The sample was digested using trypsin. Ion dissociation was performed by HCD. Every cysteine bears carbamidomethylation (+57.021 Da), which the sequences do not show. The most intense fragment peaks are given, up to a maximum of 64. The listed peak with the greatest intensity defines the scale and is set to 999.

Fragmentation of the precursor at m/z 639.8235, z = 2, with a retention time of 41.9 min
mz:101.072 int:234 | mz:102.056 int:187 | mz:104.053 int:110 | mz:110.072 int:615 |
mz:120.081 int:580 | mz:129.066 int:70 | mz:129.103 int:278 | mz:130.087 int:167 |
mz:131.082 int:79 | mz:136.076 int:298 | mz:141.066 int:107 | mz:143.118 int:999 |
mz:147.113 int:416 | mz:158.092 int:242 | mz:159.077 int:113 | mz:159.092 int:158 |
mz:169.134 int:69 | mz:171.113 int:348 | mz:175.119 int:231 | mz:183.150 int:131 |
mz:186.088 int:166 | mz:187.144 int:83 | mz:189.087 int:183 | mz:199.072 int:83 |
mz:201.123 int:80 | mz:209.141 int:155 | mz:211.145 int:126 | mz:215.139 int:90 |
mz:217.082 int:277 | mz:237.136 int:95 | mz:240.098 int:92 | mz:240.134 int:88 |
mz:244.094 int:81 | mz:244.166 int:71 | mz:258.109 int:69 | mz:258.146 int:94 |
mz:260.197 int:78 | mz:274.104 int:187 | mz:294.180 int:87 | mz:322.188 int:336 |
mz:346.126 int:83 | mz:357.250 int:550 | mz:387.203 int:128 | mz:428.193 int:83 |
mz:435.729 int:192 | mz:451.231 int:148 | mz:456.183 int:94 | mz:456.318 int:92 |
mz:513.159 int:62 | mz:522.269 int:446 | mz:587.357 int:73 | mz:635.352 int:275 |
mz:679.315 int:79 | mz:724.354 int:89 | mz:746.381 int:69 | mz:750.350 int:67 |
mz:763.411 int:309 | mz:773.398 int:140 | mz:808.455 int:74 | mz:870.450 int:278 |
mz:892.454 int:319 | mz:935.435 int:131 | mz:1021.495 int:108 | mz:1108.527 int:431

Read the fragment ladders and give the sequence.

Precursor record: m/z 639.8235 | charge 2+ | neutral mass 1277.632 Da.

y series, C-terminal residue first, counted from water plus a proton (19.018):
y1 175.119: +156.101 = R
y2 322.188: +147.069 = F
y3 451.231: +129.043 = E
y4 522.269: +71.038 = A
y5 635.352: +113.083 = L/I
y6 763.411: +128.059 = Q
y7 892.454: +129.043 = E
y8 1021.495: +129.041 = E
y9 1108.527: +87.032 = S
Whole peptide (MH+) minus the last y ion: 170.11 = possibly A + V, or G + L/I (order not shown)

In the b series, reading runs from the N-terminus and begins at a proton (1.007):
b2 171.113: +170.106 = possibly A + V, or G + L/I (order not shown)
b3 258.146: +87.033 = S

The steps fix [gap 170.106]SEEQLAEFR, where a mass stands for residues that they leave open. L stands for leucine or isoleucine, which have the same mass.

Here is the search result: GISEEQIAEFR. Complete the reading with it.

GI weighs 170.106, for the gap of 170.106.
Calculated mass 1277.625 Da; observed 1277.632 Da.

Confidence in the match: confident
Assigned peaks:
ion	m/z
y1	175.119
y2	322.188
y3	451.231
y4	522.269
y5	635.352
y6	763.411
y7	892.454
y8	1021.495
y9	1108.527
b2	171.113
b3	258.146
y1-NH3	158.092
y6-NH3	746.381
b3-H2O	240.134
a2	143.118
internal SE-CO	189.087
internal SE-H2O	199.072
internal IS	201.123
internal SE	217.082
internal EQ-H2O	240.098
internal EQ	258.109
internal SEE	346.126
immonium Q	101.072
immonium E	102.056
immonium F	120.081